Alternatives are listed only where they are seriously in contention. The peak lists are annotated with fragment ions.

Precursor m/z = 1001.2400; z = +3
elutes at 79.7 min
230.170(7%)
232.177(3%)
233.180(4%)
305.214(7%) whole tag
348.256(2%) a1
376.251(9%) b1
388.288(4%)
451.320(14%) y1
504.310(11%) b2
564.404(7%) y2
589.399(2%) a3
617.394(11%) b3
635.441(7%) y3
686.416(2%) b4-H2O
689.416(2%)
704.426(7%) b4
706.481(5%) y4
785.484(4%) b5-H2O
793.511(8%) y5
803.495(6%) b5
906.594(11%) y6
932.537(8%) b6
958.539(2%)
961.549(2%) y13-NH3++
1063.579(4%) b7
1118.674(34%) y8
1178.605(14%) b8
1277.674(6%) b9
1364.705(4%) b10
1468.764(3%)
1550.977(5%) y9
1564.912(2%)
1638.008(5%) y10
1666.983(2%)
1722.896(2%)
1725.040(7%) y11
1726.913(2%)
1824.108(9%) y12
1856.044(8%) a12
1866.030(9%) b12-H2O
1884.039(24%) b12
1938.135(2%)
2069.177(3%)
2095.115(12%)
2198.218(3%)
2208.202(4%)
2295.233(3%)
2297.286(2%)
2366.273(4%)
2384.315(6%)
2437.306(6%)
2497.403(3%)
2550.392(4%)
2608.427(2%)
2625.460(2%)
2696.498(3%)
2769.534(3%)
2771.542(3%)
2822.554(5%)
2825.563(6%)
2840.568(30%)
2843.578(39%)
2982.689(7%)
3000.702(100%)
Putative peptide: [TMTpro]-AQISVEMDVSSK[TMTpro]PDLSAALK[TMTpro]
Confidence: 0.99
Precursor error: -0.2 ppm
Intensity explained: 47%
Cleavages seen: 18 of 19
Source protein: Neurofilament light polypeptide (Nefl, P19527)
Species: Rattus norvegicus
Neutral mass: 3000.698 Da
Specificity: one end was not made by the enzyme

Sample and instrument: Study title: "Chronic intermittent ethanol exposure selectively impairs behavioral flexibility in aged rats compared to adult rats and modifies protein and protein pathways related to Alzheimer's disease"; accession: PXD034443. Species sampled: Rattus norvegicus. Recorded for this sample: material: hippocampus; time: aged (70 weeks old at start); tmt mix: ethanol gavage and water gavage rats; fraction: 8. Proteolytic enzyme: trypsin. The peptides were measured on Q Exactive HF.